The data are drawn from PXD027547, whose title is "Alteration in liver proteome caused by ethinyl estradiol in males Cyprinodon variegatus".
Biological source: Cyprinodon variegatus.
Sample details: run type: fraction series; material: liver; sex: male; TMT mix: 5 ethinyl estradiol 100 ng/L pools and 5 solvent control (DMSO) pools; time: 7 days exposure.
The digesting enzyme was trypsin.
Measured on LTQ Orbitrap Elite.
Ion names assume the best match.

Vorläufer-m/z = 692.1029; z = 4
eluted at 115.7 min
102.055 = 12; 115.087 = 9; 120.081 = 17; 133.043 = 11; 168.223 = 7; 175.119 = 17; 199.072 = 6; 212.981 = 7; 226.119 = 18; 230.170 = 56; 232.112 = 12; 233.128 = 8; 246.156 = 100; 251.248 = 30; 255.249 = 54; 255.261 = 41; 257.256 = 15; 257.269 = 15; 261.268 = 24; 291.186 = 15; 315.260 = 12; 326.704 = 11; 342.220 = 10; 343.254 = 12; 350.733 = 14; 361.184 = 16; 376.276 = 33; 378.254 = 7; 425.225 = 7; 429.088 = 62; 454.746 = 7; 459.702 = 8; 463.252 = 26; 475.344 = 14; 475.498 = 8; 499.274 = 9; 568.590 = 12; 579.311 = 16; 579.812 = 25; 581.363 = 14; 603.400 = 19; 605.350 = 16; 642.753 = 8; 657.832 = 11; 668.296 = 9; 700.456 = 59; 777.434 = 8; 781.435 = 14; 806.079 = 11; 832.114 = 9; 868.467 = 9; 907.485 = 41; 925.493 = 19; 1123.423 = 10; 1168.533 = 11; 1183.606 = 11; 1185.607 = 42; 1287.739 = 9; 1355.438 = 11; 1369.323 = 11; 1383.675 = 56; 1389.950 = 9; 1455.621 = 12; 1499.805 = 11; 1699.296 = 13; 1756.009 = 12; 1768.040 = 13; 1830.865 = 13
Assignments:
y1: 376.276
y2: 475.344
y3: 603.400
y4: 700.456
y4++: 350.733
b1: 343.254
b3: 581.363
b3++: 291.186
b4++: 326.704
b5: 781.435
b6: 868.467
b7: 925.493
b7++: 463.252
b9: 1185.607
b10++: 657.832
y4-NH3++: 342.220
b7-H2O: 907.485
a1: 315.260
Imm-E: 102.055
Imm-F: 120.081
Imm-C(cam): 133.043
tag ion: 230.170
Putative peptide: (+229.16)-ITHAESGPYEC(+57.02)VFDTEPQVK(+229.16) [almost certain, 99%]
Formula: C117[13C]8H191N27[15N]2O39S; Error: +1.5 ppm; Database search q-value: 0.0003; Order taken from the database: T2-H3, P8-Y9, C11-E16